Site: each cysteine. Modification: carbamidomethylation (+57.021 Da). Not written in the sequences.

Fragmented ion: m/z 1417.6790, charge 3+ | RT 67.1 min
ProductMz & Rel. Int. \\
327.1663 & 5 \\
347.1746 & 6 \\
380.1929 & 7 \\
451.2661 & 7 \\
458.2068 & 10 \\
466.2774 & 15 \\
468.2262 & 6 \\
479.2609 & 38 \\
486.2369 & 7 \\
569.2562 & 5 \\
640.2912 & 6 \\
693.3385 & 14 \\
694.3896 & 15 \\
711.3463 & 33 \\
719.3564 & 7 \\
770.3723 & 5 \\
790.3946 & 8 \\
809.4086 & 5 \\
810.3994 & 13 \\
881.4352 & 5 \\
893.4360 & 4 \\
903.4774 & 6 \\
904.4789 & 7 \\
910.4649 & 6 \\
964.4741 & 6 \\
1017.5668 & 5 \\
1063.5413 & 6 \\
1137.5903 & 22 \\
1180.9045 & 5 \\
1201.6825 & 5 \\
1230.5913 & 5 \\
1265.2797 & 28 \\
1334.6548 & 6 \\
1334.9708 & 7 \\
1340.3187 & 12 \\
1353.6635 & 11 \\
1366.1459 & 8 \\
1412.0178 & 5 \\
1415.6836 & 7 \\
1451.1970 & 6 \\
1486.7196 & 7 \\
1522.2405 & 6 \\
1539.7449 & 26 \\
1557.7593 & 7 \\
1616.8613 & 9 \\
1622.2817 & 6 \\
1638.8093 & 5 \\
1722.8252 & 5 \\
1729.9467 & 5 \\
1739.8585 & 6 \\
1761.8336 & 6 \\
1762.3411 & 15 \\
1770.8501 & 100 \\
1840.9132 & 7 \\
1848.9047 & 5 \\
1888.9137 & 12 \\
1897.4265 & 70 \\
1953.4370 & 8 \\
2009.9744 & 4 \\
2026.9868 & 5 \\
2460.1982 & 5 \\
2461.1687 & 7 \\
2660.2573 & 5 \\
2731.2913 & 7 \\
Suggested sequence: MTPQPGVPAEEAAAAVAAESSTGTWTTVWTDNLTDLDRYK
Assignment confidence: 99%
PTMs: none; Elemental formula: C185H284N48O65S; Precursor error: +0.9 ppm; Share of listed intensity explained: 77%; Backbone bonds with an ion: 24 of 39; Source protein: Ribulose bisphosphate carboxylase large chain (cbbL, P54205); Protein positions: 37-76; Species: Synechocystis sp.; Measured neutral mass: 4250.015 Da
Peak identities: 466.28: y3 +RYK | 694.39: y5 +LD | 809.41: y6 +D | 910.46: y7 +T | 1137.59: y9 +NL | 1353.66: y11 +TD | 1539.74: y12 +W | 770.37: y12²⁺ | 1638.81: y13 +V | 1739.86: y14 +T | 1840.91: y15 +T | 2026.99: y16 +W | 2460.20: y21 | 1230.59: y21²⁺ | 2660.26: y23 +AE | 2731.29: y24 +A | 1366.15: y24²⁺ | 1415.68: y25²⁺ +V | 1451.20: y26²⁺ +A | 1486.72: y27²⁺ +A | 1522.24: y28²⁺ +A | 1557.76: y29²⁺ +A | 1622.28: y30²⁺ +E | 1770.85: y33²⁺ +PAE | 1848.90: y35²⁺ +GV | 1897.43: y36²⁺ +P | 2009.97: y38²⁺ +PQ | 1340.32: y38³⁺ | 458.21: b4 | 711.35: b7 +PGV | 893.44: y7-NH3 | 1722.83: y14-NH3 | 1761.83: y33-H2O²⁺ | 1762.34: y33-NH3²⁺ | 1888.91: y36-NH3²⁺ | 693.34: b7-H2O | 790.39: b8-H2O | 1412.02: prec-NH3³⁺ | 327.17: int. TPQ | 380.19: int. PQPG | 479.26: int. PQPGV | 569.26: int. PAEEAA

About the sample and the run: The sample is from Synechocystis sp. PCC 6803 substr. GT-I. Experimental condition: strain: PCC 6803 substrain GT-I; material: cells; medium: BG-11; setting: turbidostat photobioreactor, artificial day-night light regime, 7% CO2. Digestion protease: trypsin. Instrument = Q Exactive HF; fragmentation = HCD.